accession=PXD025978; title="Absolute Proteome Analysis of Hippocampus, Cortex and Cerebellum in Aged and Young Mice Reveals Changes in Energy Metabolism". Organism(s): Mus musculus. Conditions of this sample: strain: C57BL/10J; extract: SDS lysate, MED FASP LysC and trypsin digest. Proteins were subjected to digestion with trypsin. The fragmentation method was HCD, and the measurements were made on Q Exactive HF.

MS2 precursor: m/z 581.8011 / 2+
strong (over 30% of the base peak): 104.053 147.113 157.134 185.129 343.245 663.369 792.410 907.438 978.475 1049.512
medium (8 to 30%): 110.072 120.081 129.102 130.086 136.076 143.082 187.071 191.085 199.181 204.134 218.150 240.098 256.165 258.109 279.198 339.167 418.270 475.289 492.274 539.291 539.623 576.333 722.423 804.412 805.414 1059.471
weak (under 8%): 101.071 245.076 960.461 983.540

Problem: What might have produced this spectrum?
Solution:
1. LAADESTGSIAK [99%]

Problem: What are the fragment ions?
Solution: b2 185.129, a2 157.134, y10 978.475, y9 907.438, y1 147.113, y7 663.369, y11 1049.512, y8 792.410, y1-H2O 129.102, y1-NH3 130.086, y6 576.333, y2 218.150, int. AAD 258.109, y5 475.289, int. AD 187.071, b3 256.165, y4 418.270, int. AA 143.082, int. DE 245.076, y10-H2O 960.461

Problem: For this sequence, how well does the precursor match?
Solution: Calculated m/z 581.8011 implies an error of -0.1 ppm.

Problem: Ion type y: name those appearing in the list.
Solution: y1, y2, y4, y5, y6, y7, y8, y9, y10 and y11.